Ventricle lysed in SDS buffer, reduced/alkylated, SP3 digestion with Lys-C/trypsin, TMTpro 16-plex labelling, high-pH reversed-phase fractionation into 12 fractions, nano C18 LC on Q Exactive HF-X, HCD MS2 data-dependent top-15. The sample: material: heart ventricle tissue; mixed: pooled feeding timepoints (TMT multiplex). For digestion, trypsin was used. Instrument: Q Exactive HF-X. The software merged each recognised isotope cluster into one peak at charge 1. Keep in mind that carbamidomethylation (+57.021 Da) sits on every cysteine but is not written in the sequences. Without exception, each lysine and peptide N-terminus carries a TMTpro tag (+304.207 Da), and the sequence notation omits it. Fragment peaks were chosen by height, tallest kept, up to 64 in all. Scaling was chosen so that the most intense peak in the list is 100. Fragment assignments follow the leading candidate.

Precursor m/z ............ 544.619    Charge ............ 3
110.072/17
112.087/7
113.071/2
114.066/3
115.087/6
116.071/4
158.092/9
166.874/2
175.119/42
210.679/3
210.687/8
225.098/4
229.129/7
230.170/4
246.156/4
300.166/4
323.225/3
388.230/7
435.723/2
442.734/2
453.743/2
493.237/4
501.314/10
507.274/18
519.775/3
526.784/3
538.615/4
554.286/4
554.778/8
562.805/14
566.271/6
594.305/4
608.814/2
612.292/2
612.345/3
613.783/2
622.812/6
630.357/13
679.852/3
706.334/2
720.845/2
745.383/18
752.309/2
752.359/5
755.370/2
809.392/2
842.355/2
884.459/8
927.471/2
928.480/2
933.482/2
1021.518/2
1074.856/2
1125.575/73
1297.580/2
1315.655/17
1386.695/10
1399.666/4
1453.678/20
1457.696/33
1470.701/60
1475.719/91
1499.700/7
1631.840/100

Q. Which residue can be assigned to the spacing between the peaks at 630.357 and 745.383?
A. It works out to 115.026, which fits aspartate (D) (residue mass 115.027).

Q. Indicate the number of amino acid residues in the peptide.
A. It contains 12 residues.

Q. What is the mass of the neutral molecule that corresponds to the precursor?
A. Evaluating 3 × (m/z − 1.00728) gives 1630.835 Da.

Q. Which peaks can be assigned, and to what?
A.
* 175.119 = y1
* 246.156 = y2
* 388.230 = y4
* 501.314 = y5
* 630.357 = y6
* 745.383 = y7
* 519.775 = y9^2
* 1125.575 = y10
* 507.274 = b2
* 594.305 = b3
* 566.271 = b7^2
* 622.812 = b8^2
* 1315.655 = b9
* 1386.695 = b10
* 158.092 = y1-NH3
* 229.129 = y2-NH3
* 300.166 = y3-NH3
* 612.345 = y6-H2O
* 884.459 = y8-NH3
* 442.734 = y8-NH3^2
* 1021.518 = y9-NH3
* 554.286 = y10-H2O^2
* 554.778 = y10-NH3^2
* 612.292 = y11-NH3^2
* 435.723 = b5-NH3^2
* 493.237 = b6-NH3^2
* 538.615 = precursor-H2O^3
* 1631.840 = precursor
* 225.098 = int(SH)
* 110.072 = immonium H
* 112.087 = immonium R-NH3

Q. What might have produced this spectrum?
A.
1) SN(deam)SHRDEIAAAR, probability 99%

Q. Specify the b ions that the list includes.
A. b2, b3, b7, b8, b9 and b10.

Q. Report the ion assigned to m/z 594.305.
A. m/z: 594.305 | Ion: b3 | Description: the first 3 residues (SNS), charge 1+

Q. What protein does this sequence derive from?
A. Catenin alpha-3-like (LOC103049537, A0A9F2WLE7), residues 35 to 46.